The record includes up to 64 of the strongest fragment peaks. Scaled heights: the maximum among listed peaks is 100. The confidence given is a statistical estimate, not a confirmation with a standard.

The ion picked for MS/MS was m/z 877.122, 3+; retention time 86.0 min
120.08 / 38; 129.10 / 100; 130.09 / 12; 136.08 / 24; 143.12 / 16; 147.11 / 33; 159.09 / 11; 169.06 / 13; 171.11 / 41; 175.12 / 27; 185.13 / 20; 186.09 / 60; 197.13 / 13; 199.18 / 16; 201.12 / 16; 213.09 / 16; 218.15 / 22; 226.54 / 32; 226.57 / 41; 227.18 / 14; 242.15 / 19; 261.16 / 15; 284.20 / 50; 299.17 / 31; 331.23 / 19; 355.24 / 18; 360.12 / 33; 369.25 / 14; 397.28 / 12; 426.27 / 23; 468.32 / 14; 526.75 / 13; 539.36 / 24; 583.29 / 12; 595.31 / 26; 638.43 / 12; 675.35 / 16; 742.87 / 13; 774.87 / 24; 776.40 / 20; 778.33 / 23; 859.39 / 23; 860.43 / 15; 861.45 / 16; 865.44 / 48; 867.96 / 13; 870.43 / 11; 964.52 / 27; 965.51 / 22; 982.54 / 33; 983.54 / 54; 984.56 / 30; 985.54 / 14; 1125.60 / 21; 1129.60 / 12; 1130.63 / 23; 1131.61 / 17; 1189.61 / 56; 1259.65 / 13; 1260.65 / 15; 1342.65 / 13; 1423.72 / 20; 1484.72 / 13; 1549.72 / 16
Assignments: 147.11 y1 +K, 218.15 y2 +A, 331.23 y3 +I, 1189.61 y11, 595.31 y11++, 774.87 y14++ +PDM[Oxidation], 171.11 b2 +VA, 284.20 b3 +L, 397.28 b4 +I, 468.32 b5 +A, 539.36 b6 +A, 638.43 b7 +V, 129.10 y1-H2O, 130.09 y1-NH3, 201.12 y2-NH3, 742.87 y14-CH4SO++, 1423.72 b14-NH3, 143.12 a2, 242.15 int AAV, 355.24 int IAAV, 369.25 int ALIA
Call: VALIAAVETVNPDM[Oxidation]PETM[Oxidation]EAAIIAK
Estimated confidence: very likely, 90%
PTMs: oxidation on M14 and oxidation on M18; Molecular formula: C114H193N27O39S2; Theoretical neutral mass: 2628.3390 Da; Matched intensity: 37%; Cleavages seen: 11 of 24; Protein: Phosphotransacetylase (Ferpe_2063, H9UF16); Protein positions: 169-193; Species: Fervidobacterium pennivorans; Precursor neutral mass: 2628.344 Da; Order not shown by the fragments: V1-A2, E8-N11, P12-M14, P15-I22

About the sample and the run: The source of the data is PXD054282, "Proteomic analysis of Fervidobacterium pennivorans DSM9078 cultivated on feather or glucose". Derived from Fervidobacterium pennivorans DSM 9078. Sample details: strain: DSM 9078; genome: CP003260. Enzyme used for proteolysis: trypsin. For these measurements the instrument was Orbitrap Exploris 480.